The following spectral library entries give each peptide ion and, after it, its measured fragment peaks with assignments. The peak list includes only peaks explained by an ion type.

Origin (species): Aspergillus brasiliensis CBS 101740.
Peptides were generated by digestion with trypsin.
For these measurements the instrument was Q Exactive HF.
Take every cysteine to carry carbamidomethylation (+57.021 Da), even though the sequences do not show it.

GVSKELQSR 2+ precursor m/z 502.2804
(72.081,8) = imm. V,
(84.081,19) = imm. K-NH3,
(86.097,10) = imm. L/I,
(129.102,100) = a2,
(157.097,15) = b2,
(175.119,13) = y1,
(216.134,23) = a3,
(380.717,12) = y6++,
(424.234,26) = y7++,
(632.335,39) = y5,
(847.458,18) = y7
Conf.: 98%

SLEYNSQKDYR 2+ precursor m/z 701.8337
(173.128,56) = a2,
(201.123,38) = b2,
(330.166,29) = b3,
(338.180,100) = y2,
(796.391,20) = y6,
(910.426,35) = y7,
(1073.508,22) = y8
Conf.: 99%

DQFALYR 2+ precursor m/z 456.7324
(86.097,100) = imm. L/I,
(88.040,35) = a1,
(120.081,68) = imm. F,
(136.075,26) = imm. Y,
(175.119,44) = y1,
(227.065,32) = b2-NH3,
(244.092,62) = b2,
(321.155,20) = y2-NH3,
(332.195,9) = internal FAL,
(338.182,27) = y2,
(451.264,30) = y3,
(522.303,61) = y4,
(669.370,68) = y5
Conf.: 99%